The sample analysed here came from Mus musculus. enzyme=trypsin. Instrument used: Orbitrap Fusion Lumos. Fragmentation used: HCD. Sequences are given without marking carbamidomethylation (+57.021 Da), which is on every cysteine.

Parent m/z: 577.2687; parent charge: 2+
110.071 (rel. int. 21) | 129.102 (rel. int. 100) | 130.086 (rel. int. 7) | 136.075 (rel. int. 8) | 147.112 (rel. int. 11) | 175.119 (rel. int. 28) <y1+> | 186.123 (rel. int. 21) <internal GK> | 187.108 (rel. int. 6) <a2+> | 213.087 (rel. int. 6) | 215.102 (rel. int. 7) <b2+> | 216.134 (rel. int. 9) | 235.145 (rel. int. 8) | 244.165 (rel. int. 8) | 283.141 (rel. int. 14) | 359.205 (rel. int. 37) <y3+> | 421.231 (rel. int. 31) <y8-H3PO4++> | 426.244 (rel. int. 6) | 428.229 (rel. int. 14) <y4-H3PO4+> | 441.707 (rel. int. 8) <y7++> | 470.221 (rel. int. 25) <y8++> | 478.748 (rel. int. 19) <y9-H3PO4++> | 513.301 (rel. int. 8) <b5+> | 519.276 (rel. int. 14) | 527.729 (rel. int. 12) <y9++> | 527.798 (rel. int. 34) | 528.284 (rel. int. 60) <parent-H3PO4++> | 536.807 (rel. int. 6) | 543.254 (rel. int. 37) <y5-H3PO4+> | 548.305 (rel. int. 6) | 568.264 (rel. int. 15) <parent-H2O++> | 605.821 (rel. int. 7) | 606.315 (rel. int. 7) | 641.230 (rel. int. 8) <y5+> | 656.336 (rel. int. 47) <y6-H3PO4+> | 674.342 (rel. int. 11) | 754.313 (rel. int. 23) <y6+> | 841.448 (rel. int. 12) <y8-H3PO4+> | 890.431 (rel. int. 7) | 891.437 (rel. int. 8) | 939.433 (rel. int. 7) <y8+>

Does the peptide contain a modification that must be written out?
Reportable modification: yes; phosphorylation on S7.

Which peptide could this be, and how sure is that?
1) VDGKLDS(ph)PSR: very high

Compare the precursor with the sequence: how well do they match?
Expected m/z 577.2661; deviation +4.5 ppm.